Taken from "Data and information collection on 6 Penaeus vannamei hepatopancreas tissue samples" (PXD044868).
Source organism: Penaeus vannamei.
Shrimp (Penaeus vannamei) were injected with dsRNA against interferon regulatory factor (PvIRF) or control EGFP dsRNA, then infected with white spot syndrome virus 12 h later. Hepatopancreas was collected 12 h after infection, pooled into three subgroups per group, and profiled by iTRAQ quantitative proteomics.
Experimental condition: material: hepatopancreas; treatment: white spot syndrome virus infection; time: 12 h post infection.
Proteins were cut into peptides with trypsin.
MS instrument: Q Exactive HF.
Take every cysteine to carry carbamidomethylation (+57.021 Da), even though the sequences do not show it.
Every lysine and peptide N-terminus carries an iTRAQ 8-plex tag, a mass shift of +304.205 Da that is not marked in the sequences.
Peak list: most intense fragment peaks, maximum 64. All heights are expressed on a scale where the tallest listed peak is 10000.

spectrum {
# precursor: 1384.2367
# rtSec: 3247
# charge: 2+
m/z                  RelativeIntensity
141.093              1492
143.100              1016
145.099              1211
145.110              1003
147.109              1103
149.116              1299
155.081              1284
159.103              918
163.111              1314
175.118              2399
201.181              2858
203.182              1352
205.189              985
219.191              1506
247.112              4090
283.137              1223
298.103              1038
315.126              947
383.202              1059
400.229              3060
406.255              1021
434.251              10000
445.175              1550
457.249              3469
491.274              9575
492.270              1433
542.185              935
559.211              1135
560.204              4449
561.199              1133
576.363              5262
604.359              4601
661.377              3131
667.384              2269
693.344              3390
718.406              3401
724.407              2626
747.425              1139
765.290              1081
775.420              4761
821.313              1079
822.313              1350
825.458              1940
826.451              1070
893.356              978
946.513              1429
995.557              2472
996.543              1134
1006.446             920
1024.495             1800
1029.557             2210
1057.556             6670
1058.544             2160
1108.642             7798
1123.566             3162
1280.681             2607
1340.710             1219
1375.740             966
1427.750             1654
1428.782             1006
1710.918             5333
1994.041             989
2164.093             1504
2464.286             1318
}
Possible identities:
* EGIGGGPGQP[+15.9949]GLFGDIGLTGPLGPAGR 70%
* anything else 30%
Matched peaks: 155.08 GP internal, 175.12 y1, 283.14 PGQ internal, 383.20 y4-NH3, 400.23 y4, 406.26 a1, 434.25 b1, 457.25 y5, 491.27 b2, 576.36 a3, 604.36 b3, 661.38 b4, 667.38 y7, 718.41 b5, 724.41 y8, 747.43 a6, 775.42 b6, 825.46 y9, 995.56 y11, 1029.56 a9, 1057.56 b9, 1108.64 y12, 1280.68 y14, 1340.71 b12, 1375.74 prec-NH3++, 1427.75 y15, 1710.92 y18, 2164.09 y24